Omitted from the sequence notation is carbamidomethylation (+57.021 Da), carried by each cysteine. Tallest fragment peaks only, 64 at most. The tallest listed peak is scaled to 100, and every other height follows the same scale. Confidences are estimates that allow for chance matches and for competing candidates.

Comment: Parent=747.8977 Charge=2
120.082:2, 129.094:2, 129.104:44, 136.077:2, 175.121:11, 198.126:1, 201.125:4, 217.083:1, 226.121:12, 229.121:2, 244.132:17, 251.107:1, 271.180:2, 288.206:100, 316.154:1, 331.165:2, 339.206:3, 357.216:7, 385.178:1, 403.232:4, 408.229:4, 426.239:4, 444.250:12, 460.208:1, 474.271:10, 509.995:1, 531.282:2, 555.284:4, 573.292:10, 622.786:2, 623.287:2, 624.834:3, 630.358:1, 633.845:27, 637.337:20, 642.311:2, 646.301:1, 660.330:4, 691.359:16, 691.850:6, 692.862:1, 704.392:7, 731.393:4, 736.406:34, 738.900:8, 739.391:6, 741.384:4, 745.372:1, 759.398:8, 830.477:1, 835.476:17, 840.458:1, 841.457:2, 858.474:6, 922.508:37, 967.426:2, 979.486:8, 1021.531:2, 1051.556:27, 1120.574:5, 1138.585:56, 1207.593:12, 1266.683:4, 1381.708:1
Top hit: IN[+0.9840]KSESVVYADIR (very high)
PTMs: deamidation on N2 | Precursor mass error: +5.5 ppm | Bonds covered: 12 of 12 | Source protein: Myelin protein zero-like protein 1 (MPZL1, O95297) | Residues: 255-267 | Species: Homo sapiens | Stretches of unproven order: none
Annotated peaks: 288.206 -> y2, 1138.585 -> y10, 922.508 -> y8, 736.406 -> y6, 1051.556 -> y9, 633.845 -> y11++, 637.337 -> y5, 835.476 -> y7, 244.132 -> int N[+0.9840]K, 691.359 -> y12++, 444.250 -> b4, 1207.593 -> b11, 175.121 -> y1, 474.271 -> y4, 573.292 -> b5, 738.900 -> parent-H2O++, 759.398 -> b7, 357.216 -> b3, 739.391 -> parent-NH3++, 1120.574 -> y10-H2O, 1266.683 -> y11, 403.232 -> y3, 660.330 -> b6, 201.125 -> a2, 555.284 -> b5-H2O, 741.384 -> b7-H2O, 426.239 -> b4-H2O, 339.206 -> b3-H2O, 624.834 -> y11-H2O++, 331.165 -> int N[+0.9840]KS, 136.077 -> imm Y, 229.121 -> b2, 1021.531 -> b9, 642.311 -> b6-H2O, 271.180 -> y2-NH3, 316.154 -> int ESV, 1381.708 -> y12, 460.208 -> int N[+0.9840]KSE, 840.458 -> b8-H2O, 217.083 -> int SE

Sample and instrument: The origin of the sample is Homo sapiens. Protease for the digest: trypsin. Fragmentation: HCD.